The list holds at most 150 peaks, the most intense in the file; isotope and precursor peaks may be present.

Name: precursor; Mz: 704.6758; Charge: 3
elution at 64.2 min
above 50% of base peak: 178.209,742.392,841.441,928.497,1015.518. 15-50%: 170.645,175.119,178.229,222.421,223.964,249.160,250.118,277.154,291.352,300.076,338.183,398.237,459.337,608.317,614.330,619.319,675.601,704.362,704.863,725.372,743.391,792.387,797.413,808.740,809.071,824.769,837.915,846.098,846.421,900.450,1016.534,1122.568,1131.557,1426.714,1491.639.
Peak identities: 175.119 (y1 +R); 338.183 (y2 +Y); 614.330 (y4 +YL); 742.392 (y5 +Q); 928.497 (y7 +SV); 1015.518 (y8 +S); 725.372 (y5-NH3); 743.391 (y5 M+1)
Candidate: GANAK(gg)SYYQSSVQYLYR
Certainty: 90%
Mods: a diglycine remnant of ubiquitin on K5 | Chemical formula: C94H138N26O30 | Theoretical neutral mass: 2111.0072 Da | Intensity explained: 28% | Cleavages seen: 6 of 16 | Source protein: Dynein axonemal assembly factor 5 (DNAAF5, Q86Y56) | Order taken from the database: G1-Q9, S11-V12, Y14-L15

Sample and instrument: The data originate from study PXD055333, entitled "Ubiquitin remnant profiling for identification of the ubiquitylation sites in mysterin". Species of origin: Homo sapiens. Experimental condition: strain: HEK293T; material: cells; genotype: mysterin wild type overexpression; extract: K-ε-GG ubiquitin remnant peptide enrichment. Enzymatic digestion was performed using trypsin. Spectra from Orbitrap Fusion Lumos, fragmentation method HCD.